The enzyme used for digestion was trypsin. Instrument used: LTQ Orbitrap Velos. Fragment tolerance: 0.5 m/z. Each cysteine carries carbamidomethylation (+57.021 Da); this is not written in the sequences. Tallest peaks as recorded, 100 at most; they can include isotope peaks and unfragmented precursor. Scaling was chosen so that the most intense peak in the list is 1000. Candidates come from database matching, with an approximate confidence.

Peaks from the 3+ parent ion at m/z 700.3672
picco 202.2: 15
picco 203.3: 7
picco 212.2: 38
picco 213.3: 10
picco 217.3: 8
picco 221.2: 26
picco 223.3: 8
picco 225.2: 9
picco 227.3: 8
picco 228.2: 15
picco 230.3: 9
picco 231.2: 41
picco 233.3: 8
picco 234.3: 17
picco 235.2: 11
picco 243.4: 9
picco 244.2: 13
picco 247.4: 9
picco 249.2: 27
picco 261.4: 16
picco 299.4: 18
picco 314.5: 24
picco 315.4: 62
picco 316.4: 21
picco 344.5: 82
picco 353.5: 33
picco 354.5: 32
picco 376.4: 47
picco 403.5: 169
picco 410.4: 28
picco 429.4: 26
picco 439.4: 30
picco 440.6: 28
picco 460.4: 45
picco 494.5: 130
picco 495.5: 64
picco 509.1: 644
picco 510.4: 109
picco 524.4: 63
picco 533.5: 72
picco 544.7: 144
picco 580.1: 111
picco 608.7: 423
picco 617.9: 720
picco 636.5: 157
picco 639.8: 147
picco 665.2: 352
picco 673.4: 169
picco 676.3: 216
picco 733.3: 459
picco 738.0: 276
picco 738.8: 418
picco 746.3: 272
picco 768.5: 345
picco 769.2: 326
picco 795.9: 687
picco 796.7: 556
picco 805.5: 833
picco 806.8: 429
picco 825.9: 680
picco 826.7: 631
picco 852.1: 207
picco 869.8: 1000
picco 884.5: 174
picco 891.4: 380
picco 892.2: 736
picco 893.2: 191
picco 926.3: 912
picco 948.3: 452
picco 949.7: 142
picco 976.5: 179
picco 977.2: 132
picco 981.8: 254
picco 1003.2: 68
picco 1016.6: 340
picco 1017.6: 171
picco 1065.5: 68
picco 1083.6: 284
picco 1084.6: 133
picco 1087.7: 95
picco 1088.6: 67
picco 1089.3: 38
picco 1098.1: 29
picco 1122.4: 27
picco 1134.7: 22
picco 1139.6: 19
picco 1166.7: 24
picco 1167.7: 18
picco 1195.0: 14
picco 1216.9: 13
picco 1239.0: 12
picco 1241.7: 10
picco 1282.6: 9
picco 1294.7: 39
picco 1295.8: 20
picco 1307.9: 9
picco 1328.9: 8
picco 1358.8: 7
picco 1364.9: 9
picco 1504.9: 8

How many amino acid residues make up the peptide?
Length: 18 residues.

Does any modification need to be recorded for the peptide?
Yes; oxidation on M4.

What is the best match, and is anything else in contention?
FTLM(+15.99)DFLKAPNPVDFLSK
Confidence: 99%
Other contenders: none

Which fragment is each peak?
* 221.2 = a2
* 231.2 = b2-H2O
* 249.2 = b2
* 403.5 = y7++
* 460.4 = y8++
* 494.5 = y4
* 509.1 = y9++
* 533.5 = b9-H2O++
* 544.7 = y10++
* 580.1 = y15+++
* 608.7 = y11++
* 617.9 = y16+++
* 665.2 = y12++
* 738.8 = y13++
* 746.3 = b13++
* 795.9 = y14++
* 805.5 = y7
* 869.8 = y15++
* 884.5 = b7
* 926.3 = y16++
* 976.5 = y17++
* 1016.6 = y9
* 1017.6 = y9 isotope
* 1065.5 = b9-H2O
* 1083.6 = b9
* 1084.6 = b9 isotope
* 1087.7 = y10
* 1088.6 = y10 isotope
* 1294.7 = b11
* 1295.8 = b11 isotope

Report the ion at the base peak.
Ion y15++ is the peak at m/z 869.8: the last 15 residues (MDFLKAPNPVDFLSK), charge 2+.